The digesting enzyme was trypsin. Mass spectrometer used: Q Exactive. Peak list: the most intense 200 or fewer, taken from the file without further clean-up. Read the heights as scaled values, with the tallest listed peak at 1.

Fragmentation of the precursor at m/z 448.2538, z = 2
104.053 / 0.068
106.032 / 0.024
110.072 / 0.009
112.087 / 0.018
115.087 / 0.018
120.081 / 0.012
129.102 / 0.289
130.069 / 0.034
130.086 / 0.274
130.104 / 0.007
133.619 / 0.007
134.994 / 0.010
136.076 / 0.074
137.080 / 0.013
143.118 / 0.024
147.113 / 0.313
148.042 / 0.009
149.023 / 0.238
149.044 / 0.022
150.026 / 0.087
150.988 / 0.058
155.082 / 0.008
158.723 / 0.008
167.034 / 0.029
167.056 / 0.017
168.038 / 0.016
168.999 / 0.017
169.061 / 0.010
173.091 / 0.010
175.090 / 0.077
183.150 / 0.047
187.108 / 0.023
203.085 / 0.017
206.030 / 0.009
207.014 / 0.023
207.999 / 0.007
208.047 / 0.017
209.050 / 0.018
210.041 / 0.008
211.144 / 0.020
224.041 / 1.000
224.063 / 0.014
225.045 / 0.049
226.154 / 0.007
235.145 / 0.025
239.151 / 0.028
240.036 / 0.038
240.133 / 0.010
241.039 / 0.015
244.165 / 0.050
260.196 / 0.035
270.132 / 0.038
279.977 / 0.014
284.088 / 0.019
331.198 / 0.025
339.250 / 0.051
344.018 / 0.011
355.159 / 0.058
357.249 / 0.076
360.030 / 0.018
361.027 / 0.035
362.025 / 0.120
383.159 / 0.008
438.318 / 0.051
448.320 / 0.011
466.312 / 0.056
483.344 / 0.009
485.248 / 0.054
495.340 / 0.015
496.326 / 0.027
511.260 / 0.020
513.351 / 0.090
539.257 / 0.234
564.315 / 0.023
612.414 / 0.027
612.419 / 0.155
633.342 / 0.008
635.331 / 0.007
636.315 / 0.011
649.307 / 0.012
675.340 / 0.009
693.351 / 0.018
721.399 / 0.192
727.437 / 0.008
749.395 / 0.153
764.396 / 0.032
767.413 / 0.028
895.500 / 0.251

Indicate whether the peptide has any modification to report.
Yes. Modification list: cyclisation to pyroglutamate on the N-terminus.

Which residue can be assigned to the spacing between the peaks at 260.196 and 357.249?
Gap 97.053: proline (P), residue mass 97.053.

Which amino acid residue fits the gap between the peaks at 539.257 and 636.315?
The spacing comes out at 97.058. That corresponds to proline (P), residue mass 97.053.

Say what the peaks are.
147.113 y1
260.196 y2
357.249 y3
513.351 y4
612.419 y5
169.061 b2
284.088 b3
383.159 b4
539.257 b5
270.132 b5++
636.315 b6
749.395 b7
129.102 y1-H2O
130.086 y1-NH3
495.340 y4-H2O
496.326 y4-NH3
355.159 a4
511.260 a5
721.399 a7
895.500 p
466.312 internal VRPL
112.087 immonium R-NH3
130.104 y1-H2O M+1

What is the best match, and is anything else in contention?
[Gln->pyro-Glu]-QGDVRPLK
Estimated confidence: very high, 99%

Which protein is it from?
Sulfite reductase [NADPH] flavoprotein alpha-component (cysJ, O32214), residues 308 to 315.

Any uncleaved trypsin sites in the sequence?
Missed cleavages: none.

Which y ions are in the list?
y1, y2, y3, y4 and y5.